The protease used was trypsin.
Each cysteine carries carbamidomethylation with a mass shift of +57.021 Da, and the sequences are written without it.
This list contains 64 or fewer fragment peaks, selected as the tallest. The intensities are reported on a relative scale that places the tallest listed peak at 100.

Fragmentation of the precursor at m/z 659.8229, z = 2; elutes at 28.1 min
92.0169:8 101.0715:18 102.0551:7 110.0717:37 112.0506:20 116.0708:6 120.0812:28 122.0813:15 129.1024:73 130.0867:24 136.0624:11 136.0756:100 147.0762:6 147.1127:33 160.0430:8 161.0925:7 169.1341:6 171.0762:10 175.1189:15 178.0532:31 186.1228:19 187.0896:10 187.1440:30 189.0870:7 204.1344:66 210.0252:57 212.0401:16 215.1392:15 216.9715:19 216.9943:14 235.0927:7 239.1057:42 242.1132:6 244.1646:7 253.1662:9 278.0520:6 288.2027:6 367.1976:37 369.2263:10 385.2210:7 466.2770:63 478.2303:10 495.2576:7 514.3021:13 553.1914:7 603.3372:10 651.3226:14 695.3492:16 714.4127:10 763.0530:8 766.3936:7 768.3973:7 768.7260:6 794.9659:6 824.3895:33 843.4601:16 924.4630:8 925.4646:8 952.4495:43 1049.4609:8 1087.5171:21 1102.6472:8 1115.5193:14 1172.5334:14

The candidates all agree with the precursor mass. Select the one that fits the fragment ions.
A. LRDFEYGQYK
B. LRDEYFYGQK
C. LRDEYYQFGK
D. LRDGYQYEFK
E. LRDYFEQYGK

LRDYFEQYGK (E).

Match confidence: 99%
Peak identities: Imm-Y at 136.0756, y1-H2O at 129.1024, y2 at 204.1344, b7 at 952.4495, y3 at 367.1976, b6 at 824.3895, y1 at 147.1127, Imm-F at 120.0812, y1-NH3 at 130.0867, a8 at 1087.5171, y2-H2O at 186.1228, Imm-Q at 101.0715, b5 at 695.3492, b8 at 1115.5193, b9 at 1172.5334, precursor-NH3^2 at 651.3226, y4-NH3 at 478.2303, b2-NH3 at 253.1662, a7 iso1 at 925.4646, y8 at 1049.4609, a7 at 924.4630, Imm-E at 102.0551, b3 at 385.2210, y4 at 495.2576